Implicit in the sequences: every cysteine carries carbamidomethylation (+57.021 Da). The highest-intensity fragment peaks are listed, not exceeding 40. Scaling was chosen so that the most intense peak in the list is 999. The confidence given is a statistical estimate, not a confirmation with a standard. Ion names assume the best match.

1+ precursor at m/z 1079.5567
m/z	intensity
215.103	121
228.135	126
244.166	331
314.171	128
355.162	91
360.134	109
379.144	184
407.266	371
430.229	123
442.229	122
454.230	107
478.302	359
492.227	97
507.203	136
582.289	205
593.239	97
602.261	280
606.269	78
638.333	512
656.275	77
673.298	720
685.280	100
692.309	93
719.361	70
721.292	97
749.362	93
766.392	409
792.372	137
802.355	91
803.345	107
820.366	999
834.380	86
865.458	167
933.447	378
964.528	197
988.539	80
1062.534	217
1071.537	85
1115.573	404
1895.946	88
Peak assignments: 407.266 y3, 478.302 y4, 638.333 y5, 766.392 y6, 865.458 y7, 964.528 y8, 215.103 b2, 314.171 b3, 442.229 b4, 602.261 b5, 673.298 b6, 820.366 b7, 933.447 b8, 749.362 y6-17, 656.275 b6-17, 802.355 b7-18, 803.345 b7-17, 792.372 a7, 1062.534 precursor-17, 228.135 internal VQ, 360.134 internal QCA, 379.144 internal CAF, 492.227 internal CAFI, 507.203 internal QCAF
Possible identities:
1. DVVQCAFIK [99%]
PTMs: only the fixed ones | Calculated mass: 1078.5481 Da | Mass error: +1.2 ppm | Backbone bonds with an ion: 8 of 8 | Precursor neutral mass: 1078.549 Da | Order not fixed by the main ion series: none

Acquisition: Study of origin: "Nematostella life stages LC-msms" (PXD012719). Sample source (organism): Nematostella vectensis. Cleavage enzyme: trypsin. Instrument of acquisition: Q Exactive. Where isotope peaks gave a fragment's charge, it was converted to its singly charged m/z.